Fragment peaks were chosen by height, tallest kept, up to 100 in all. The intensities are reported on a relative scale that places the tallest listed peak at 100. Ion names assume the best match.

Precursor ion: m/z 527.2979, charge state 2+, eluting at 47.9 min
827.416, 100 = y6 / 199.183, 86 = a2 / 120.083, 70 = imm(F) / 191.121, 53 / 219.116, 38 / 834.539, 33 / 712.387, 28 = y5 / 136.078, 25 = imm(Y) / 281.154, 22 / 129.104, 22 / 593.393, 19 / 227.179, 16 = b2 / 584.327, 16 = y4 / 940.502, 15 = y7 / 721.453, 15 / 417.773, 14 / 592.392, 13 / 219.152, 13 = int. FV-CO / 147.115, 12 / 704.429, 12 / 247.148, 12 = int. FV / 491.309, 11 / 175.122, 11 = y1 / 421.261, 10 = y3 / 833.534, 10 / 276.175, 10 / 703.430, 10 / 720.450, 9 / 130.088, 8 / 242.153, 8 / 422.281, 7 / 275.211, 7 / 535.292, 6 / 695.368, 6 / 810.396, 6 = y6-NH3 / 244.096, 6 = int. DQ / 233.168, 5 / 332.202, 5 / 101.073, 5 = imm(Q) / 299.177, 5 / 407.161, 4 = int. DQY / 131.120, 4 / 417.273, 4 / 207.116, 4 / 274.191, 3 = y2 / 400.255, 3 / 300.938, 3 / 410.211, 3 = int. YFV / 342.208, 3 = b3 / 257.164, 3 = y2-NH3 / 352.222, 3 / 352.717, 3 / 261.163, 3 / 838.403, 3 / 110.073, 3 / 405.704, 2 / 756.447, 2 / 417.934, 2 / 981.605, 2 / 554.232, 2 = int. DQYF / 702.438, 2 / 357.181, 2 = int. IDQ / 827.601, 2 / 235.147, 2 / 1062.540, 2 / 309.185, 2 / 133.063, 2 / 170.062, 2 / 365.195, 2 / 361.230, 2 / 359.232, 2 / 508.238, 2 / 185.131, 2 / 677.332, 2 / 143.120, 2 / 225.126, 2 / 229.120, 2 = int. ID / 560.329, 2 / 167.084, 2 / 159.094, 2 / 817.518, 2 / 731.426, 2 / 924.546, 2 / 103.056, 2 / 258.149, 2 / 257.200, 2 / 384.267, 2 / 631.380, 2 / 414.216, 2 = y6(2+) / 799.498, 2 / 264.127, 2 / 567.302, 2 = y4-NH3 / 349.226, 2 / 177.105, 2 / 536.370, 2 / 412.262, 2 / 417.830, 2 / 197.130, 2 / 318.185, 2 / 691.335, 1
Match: LIDQYFVR (very high, 99%)
Modified residues: none
Formula: C50H76N12O13
Calculated monoisotopic mass: 1052.5655 Da
Precursor error: +15.0 ppm
Explained intensity: 49%
Bond coverage: 7 of 7
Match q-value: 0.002
Taxon: Carnobacterium divergens
Specificity: one end was not made by the enzyme
Stretches of unproven order: none

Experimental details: Recorded for this sample: material: bacterial cells; medium: meat simulation medium; time: exponential growth phase. Digestion was done with trypsin. Recorded with HCD fragmentation (instrument: Q Exactive HF-X).